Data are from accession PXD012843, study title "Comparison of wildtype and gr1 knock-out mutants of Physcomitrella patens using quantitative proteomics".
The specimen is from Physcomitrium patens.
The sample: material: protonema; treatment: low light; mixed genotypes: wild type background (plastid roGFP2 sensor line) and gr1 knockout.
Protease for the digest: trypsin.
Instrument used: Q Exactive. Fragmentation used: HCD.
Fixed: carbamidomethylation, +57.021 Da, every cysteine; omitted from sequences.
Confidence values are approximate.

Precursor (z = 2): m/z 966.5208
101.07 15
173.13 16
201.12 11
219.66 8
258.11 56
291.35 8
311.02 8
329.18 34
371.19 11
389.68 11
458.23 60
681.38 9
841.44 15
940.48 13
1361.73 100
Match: SIQEIPTLETGEIVFQK
Match probability: 0.90
Mods: none
Formula: C87H142N20O29
Precursor mass error: +1.0 ppm
Matched intensity: 83%
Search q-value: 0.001
Protein: Large ribosomal subunit protein bL31c (LOC112281585, A0A7I4DJV1)
Species: Physcomitrium patens
Measured neutral mass: 1931.027 Da
Order not fixed by the main ion series: S1-I2, P6-K17
Fragment assignments:
101.07,immonium Q
173.13,a2+
201.12,b2+
258.11,int QE
329.18,b3+
371.19,int IQE
458.23,b4+
681.38,y12++
1361.73,y12+